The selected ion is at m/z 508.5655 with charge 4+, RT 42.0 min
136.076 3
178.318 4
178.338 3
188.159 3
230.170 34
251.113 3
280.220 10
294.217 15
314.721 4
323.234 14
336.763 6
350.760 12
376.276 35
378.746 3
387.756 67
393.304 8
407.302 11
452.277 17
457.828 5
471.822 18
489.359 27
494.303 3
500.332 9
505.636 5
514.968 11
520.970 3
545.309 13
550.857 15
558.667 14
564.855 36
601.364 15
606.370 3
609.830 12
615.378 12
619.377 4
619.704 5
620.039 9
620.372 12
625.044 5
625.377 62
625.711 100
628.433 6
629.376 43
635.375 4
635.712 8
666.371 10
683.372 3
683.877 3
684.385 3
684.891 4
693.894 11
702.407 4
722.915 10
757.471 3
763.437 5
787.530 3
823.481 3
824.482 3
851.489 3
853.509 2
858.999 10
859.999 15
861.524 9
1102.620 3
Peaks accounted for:
m/z 387.756: y(4)(2+)
m/z 629.376: b(7)(2+)
m/z 564.855: b(6)(2+)
m/z 376.276: y(1)
m/z 230.170: intact tag
m/z 489.359: y(2)
m/z 471.822: b(4)(2+)
m/z 452.277: y(5)(2+)
m/z 294.217: b(1)(2+)
m/z 323.234: y(3)(2+)
m/z 545.309: y(7)(2+)
m/z 620.372: b(7)-H2O(2+)
m/z 350.760: b(2)(2+)
m/z 609.830: y(8)(2+)
m/z 407.302: b(3)(2+)
m/z 514.968: b(9)(3+)
m/z 693.894: b(8)(2+)
m/z 722.915: y(10)(2+)
m/z 666.371: y(9)(2+)
m/z 500.332: b(5)(2+)
m/z 628.433: y(3)-NH3
m/z 763.437: b(9)-NH3(2+)
m/z 314.721: y(3)-NH3(2+)
m/z 684.891: b(8)-H2O(2+)
m/z 757.471: y(4)-NH3
m/z 378.746: y(4)-H2O(2+)
Proposed peptides:
1. [TMT6plex]-K[TMT6plex]LLEGEEERLK[TMT6plex] (99%)
Calculated mass: 2030.2344 Da; Matched intensity: 54%; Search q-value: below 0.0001; Precursor neutral mass: 2030.233 Da

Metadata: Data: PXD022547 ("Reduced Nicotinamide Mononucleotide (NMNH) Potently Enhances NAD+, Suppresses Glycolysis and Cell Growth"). The sample under study is from Homo sapiens. Digested with trypsin. Instrument: Orbitrap Fusion Lumos (fragmentation by HCD).